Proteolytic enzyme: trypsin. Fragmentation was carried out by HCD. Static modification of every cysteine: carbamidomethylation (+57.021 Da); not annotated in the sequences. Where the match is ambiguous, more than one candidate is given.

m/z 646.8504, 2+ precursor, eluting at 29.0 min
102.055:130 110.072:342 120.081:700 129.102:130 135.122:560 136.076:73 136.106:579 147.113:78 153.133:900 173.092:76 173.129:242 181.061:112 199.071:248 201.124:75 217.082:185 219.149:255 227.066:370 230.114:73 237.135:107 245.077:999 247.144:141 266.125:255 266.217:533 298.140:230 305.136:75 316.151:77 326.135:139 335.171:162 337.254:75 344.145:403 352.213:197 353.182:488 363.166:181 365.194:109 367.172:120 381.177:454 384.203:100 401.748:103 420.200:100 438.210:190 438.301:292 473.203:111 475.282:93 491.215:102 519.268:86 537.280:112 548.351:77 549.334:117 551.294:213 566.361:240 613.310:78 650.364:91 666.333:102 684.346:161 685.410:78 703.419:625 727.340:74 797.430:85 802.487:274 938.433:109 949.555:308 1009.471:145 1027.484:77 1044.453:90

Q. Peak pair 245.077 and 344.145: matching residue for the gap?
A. Delta = 99.068; match: valine (V) (residue mass 99.068).

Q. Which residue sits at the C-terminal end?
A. It is lysine (K).

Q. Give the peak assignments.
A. 153.133 y1 +K[Label:13C(6)]; 266.217 y2 +I; 337.254 y3 +A; 438.301 y4 +T; 566.361 y5 +Q; 703.419 y6 +H; 352.213 y6²⁺; 802.487 y7 +V; 401.748 y7²⁺; 949.555 y8 +F; 475.282 y8²⁺; 245.077 b2 +ED; 344.145 b3 +V; 491.215 b4 +F; 727.340 b6 +VH; 1027.484 b9 +QTA; 135.122 y1-H2O; 136.106 y1-NH3; 548.351 y5-H2O; 549.334 y5-NH3; 685.410 y6-H2O; 227.066 b2-H2O; 326.135 b3-H2O; 473.203 b4-H2O; 938.433 b8-H2O; 1009.471 b9-H2O; 102.055 a1; 217.082 a2; 316.151 a3; 173.092 internal TA; 219.149 internal VF-CO; 230.114 internal QT; 237.135 internal VH; 247.144 internal VF; 266.125 internal HQ; 365.194 internal VHQ; 367.172 internal HQT; 384.203 internal FVH; 438.210 internal HQTA; 110.072 immonium H; 120.081 immonium F

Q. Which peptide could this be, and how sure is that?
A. EDVFVHQTAIK[Label:13C(6)] (prob. 99%)

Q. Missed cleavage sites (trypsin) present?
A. Count: 0.

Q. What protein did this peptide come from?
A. Y-box-binding protein 1 (Ybx1, P62960), residues 80 to 90; number of other genes with the same peptide: 3.

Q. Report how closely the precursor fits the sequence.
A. Compared with the calculated m/z (646.8507), the error amounts to -0.4 ppm.

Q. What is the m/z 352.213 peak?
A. m/z 352.213 = y6²⁺; the last 6 residues (HQTAIK), charge 2+.